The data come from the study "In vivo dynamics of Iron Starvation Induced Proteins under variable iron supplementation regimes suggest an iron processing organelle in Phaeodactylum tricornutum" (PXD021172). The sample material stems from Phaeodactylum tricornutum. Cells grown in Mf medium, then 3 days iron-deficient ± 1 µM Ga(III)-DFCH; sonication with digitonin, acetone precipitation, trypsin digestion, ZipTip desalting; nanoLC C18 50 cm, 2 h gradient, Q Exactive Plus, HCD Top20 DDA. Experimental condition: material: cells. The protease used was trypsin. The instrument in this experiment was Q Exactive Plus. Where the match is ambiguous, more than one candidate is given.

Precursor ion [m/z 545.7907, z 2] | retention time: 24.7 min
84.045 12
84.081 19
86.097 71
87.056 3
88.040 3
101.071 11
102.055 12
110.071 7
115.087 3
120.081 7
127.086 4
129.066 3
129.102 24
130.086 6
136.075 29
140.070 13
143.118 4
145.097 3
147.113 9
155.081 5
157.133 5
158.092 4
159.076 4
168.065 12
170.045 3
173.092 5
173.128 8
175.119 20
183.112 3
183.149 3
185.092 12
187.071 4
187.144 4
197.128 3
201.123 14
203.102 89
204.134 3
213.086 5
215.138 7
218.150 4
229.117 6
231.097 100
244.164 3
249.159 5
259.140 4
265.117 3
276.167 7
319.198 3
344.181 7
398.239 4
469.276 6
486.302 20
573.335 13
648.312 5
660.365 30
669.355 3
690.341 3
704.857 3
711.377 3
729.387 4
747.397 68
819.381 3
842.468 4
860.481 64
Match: TELSSSPITR [very high]
Molecular formula: C45H79N13O18
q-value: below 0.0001
Organism: Phaeodactylum tricornutum
Residues the ladder does not order: T1-E2, P7-I8
Annotation: {"84.05": "imm E-H2O", "86.10": "imm L/I", "102.06": "imm E", "158.09": "y1-NH3", "173.13": "LS-CO internal", "175.12": "y1", "183.11": "LS-H2O internal", "185.09": "SP internal", "187.14": "IT-CO internal", "197.13": "IT-H2O internal", "201.12": "LS internal", "203.10": "a2", "213.09": "b2-H2O", "215.14": "IT internal", "231.10": "b2", "259.14": "y2-NH3", "276.17": "y2", "344.18": "b3", "469.28": "y4-NH3", "486.30": "y4", "573.34": "y5", "660.37": "y6", "729.39": "y7-H2O", "747.40": "y7", "842.47": "y8-H2O", "860.48": "y8"}